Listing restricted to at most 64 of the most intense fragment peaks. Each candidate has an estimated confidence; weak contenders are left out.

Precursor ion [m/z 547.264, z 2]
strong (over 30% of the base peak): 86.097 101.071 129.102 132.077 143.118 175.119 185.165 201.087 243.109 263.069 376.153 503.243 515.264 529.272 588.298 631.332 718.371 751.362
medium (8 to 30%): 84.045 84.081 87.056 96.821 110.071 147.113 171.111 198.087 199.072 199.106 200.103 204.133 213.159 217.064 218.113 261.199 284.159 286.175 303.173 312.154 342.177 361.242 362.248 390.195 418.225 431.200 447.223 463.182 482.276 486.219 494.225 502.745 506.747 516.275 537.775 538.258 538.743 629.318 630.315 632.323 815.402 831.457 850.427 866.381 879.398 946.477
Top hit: M[+15.9949]DLSKPSTQA
Est. probability: 99%
Modifications: oxidation on M1 | Calculated monoisotopic mass: 1092.5121 Da | Share of listed intensity explained: 45% | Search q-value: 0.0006 | Neutral mass: 1092.513 Da | Cleavage: one end was not made by the enzyme | Order not shown by the fragments: P6-T8
Annotation: 263.069 = b2 | 86.097 = immonium L/I | 515.264 = precursor-CH4SO^2 | 718.371 = y7 | 503.243 = y5 | 376.153 = b3 | 201.087 = y2-NH3 | 101.071 = immonium Q | 631.332 = y6 | 84.081 = immonium K-NH3 | 84.045 = immonium Q-NH3 | 831.457 = y8 | 200.103 = y2-H2O | 199.072 = b2-CH4SO | 312.154 = b3-CH4SO | 218.113 = y2 | 538.743 = precursor-NH3^2 | 946.477 = y9 | 486.219 = y5-NH3 | 538.258 = precursor-H2O^2 | 494.225 = b9-NH3^2 | 463.182 = b4 | 502.745 = b9^2

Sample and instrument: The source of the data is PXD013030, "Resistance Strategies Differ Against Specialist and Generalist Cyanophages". Sample details: organism: Synechococcus; treatment: uninfected. For digestion, trypsin was used. The instrument in this experiment was Q Exactive; ions were fragmented by HCD.